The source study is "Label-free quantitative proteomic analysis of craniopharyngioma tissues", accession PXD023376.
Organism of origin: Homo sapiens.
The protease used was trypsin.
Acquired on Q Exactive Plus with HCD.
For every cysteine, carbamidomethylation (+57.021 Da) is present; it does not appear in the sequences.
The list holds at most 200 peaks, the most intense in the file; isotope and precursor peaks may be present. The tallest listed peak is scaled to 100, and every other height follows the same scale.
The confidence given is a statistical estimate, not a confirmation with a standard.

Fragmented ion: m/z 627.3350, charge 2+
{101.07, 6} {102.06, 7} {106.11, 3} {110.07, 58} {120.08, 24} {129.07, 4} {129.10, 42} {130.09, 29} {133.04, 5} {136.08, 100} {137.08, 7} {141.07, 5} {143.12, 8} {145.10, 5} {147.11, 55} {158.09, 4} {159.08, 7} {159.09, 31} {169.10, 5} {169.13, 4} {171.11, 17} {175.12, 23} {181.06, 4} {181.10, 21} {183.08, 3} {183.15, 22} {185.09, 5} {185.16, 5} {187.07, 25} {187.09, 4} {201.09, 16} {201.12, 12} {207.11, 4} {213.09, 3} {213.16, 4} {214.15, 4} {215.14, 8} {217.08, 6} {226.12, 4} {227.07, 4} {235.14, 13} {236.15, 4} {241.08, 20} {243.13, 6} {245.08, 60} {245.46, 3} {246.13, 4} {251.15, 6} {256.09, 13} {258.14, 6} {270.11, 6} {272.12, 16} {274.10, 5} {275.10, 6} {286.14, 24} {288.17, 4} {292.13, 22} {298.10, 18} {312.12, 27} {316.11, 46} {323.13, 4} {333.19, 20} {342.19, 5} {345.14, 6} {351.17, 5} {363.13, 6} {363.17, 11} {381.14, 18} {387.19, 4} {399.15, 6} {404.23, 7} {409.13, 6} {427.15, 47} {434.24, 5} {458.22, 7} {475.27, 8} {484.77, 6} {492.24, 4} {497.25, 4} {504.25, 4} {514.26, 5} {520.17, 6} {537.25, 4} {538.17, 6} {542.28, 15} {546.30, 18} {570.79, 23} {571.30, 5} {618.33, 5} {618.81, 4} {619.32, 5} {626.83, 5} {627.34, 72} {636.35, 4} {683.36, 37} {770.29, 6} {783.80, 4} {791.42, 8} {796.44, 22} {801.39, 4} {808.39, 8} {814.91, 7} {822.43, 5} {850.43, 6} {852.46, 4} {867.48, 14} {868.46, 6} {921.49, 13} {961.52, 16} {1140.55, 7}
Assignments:
147.11 y1 +K
333.19 y2 +W
404.23 y3 +A
475.27 y4 +A
546.30 y5 +A
683.36 y6 +H
342.19 y6^2+
796.44 y7 +L
867.48 y8 +A
434.24 y8^2+
484.77 y9^2+ +T
542.28 y10^2+ +D
570.79 y11^2+ +G
171.11 b2 +LG
286.14 b3 +D
387.19 b4 +T
458.22 b5 +A
571.30 b6 +L
850.43 b9 +HAA
921.49 b10 +A
129.10 y1-18
130.09 y1-17
143.12 a2
258.14 a3
618.33 prec-18^2+
618.81 prec-17^2+
256.09 int(GDT-18)
274.10 int(GDT)
345.14 int(GDTA)
110.07 immonium H
159.09 immonium W
Top candidate: LGDTALHAAAWK, 0.99
Modifications: none
Molecular formula: C57H88N16O16
Calculated monoisotopic mass: 1252.6564 Da
Matched intensity: 36%
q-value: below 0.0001
From protein: Osteoclast-stimulating factor 1 (OSTF1, Q92882)
Position in protein: 139-150
Protein's organism: Homo sapiens
Precursor neutral mass: 1252.655 Da